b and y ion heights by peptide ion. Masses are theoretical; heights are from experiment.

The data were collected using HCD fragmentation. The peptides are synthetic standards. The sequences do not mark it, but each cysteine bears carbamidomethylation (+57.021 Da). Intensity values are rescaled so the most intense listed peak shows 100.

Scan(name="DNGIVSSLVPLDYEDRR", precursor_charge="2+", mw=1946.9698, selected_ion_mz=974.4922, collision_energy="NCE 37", productMz=[175.119,230.077,287.099,331.220,400.183,446.247,532.262,738.353,916.979,1063.517], RelativeIntensity=[59,32,100,56,32,11,18,15,10,13], ann=["y1","b2","b3","y2","b4","y3","y8++","y5","y16++","y8"])

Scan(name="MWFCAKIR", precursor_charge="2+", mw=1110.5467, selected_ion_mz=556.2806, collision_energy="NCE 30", productMz=[175.119,288.203,318.127,324.187,397.721,416.298,465.195,487.335,490.760,625.226,647.366,794.434,937.442,980.513], RelativeIntensity=[7,4,35,3,18,5,4,12,23,1,39,100,1,20], ann=["y1","y2","b2","y5++","y6++","y3","b3","y4","y7++","b4","y5","y6","b7","y7"])

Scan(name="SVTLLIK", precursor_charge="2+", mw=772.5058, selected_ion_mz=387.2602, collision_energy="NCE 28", productMz=[147.113,187.108,243.686,260.197,288.155,294.210,343.744,373.281,401.239,486.365,514.324,587.413,686.481], RelativeIntensity=[8,25,1,16,2,1,1,12,1,8,1,100,3], ann=["y1","b2","y4++","y2","b3","y5++","y6++","y3","b4","y4","b5","y5","y6"])